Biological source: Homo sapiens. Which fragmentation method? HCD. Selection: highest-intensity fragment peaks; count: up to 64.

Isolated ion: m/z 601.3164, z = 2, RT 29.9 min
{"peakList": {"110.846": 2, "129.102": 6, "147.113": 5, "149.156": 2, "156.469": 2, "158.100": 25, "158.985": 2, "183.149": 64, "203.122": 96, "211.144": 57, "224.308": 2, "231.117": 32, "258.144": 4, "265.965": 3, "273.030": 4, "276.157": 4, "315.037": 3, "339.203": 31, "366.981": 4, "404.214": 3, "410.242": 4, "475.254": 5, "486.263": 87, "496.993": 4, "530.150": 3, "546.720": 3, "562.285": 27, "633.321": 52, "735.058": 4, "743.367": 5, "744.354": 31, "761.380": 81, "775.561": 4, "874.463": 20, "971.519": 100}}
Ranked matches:
- MVPLQASAQEK (confident, 99%)
Modified residues: none
Theoretical neutral mass: 1200.6173 Da
Matched intensity: 91%
Bonds covered: 9 of 10
Measured neutral mass: 1200.618 Da
Stretches of unproven order: M1-V2
Marked peaks: [(129.102, "y1-H2O"), (147.113, "y1"), (183.149, "PL-CO internal"), (203.122, "a2"), (211.144, "PL internal"), (231.117, "b2"), (258.144, "y2-H2O"), (276.157, "y2"), (339.203, "PLQ internal"), (404.214, "y3"), (410.242, "PLQA internal"), (475.254, "y4"), (486.263, "y9(2+)"), (562.285, "y5"), (633.321, "y6"), (743.367, "y7-H2O"), (744.354, "y7-NH3"), (761.380, "y7"), (874.463, "y8"), (971.519, "y9")]